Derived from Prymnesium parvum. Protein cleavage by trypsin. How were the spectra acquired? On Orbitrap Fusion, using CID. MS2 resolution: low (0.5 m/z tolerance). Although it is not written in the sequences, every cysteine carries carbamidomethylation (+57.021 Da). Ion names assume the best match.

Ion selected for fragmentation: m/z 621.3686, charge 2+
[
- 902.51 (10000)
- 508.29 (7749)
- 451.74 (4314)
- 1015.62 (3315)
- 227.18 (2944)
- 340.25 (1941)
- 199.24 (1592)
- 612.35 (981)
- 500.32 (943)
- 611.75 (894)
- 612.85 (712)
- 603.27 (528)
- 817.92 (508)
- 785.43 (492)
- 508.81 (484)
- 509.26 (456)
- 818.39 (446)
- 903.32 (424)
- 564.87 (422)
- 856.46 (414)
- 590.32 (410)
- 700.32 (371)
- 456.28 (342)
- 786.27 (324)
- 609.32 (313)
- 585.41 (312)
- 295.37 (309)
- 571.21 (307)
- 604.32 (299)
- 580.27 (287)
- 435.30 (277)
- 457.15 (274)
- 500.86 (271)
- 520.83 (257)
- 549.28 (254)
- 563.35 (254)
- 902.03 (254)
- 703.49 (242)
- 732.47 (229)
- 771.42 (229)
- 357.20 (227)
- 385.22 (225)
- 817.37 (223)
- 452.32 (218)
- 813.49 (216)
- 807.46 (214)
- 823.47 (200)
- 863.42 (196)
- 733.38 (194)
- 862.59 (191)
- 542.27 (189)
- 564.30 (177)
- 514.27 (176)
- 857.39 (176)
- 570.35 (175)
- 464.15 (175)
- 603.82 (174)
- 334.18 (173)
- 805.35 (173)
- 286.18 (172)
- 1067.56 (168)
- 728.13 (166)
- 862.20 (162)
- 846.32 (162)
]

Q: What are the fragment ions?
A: y3 at 435.30 | y4 at 563.35 | y7 at 902.51 | y7 2+ at 451.74 | y8 at 1015.62 | y8 2+ at 508.29 | y9 2+ at 564.87 | b2 at 227.18 | b3 at 340.25 | b7 at 807.46 | a2 at 199.24 | precursor-H2O 2+ at 612.35 | y7 M+1 at 903.32

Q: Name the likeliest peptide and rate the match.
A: IILPNQQFLR 0.99

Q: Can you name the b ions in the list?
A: b2, b3 and b7.

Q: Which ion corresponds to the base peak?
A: The signal at m/z 902.51 corresponds to y7, namely the last 7 residues (PNQQFLR), charge 1+.

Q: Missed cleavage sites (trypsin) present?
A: It has none.

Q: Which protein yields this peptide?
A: Amine oxidase (AB1Y20_006570, A0AB34J111), residues 382 to 391.